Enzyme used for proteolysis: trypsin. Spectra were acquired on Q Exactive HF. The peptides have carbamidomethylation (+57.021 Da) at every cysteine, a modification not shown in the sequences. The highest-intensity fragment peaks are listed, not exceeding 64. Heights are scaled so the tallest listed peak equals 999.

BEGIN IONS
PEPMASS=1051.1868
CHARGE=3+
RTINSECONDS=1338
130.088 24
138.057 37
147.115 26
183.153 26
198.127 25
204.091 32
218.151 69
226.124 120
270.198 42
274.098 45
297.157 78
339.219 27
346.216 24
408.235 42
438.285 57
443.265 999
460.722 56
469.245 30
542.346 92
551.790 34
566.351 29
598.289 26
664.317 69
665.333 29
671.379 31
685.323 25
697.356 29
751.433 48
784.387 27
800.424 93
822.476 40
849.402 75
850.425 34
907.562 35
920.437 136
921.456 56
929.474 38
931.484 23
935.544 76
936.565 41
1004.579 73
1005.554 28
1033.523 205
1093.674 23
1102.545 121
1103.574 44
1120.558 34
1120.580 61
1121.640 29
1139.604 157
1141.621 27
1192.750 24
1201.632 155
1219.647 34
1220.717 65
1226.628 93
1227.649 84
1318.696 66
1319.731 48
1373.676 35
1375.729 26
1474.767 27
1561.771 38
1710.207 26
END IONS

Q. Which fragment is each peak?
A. 147.115 = y1 +K, 218.151 = y2 +A, 346.216 = y3 +Q, 443.265 = y4 +P, 671.379 = y6 +EV, 800.424 = y7 +E, 929.474 = y8 +E, 1139.604 = y10 +PL, 1226.628 = y11 +S, 1373.676 = y12 +M[Oxidation], 1561.771 = y14 +ST, 270.198 = b2 +RL, 664.317 = b5 +S[Phospho]VQ, 849.402 = b7 +GQ, 920.437 = b8 +A, 460.722 = b8(2+), 1033.523 = b9 +I, 1120.558 = b10 +S, 1219.647 = b11 +V, 1318.696 = b12 +V, 1375.729 = b13 +G, 130.088 = y1-17, 339.219 = b3-98, 438.285 = b4-98, 566.351 = b5-98, 751.433 = b7-98, 822.476 = b8-98, 935.544 = b9-98, 1102.545 = b10-18, 1121.640 = b11-98, 1201.632 = b11-18, 1220.717 = b12-98, 297.157 = int PQA

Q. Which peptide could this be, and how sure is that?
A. RLS[Phospho]VQGQAISVVGSQSTM[Oxidation]SPLEEEVPQAK, 99%

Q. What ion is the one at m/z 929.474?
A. The peak at m/z 929.474 is assigned to y8, which represents the last 8 residues (EEEVPQAK), charge 1+.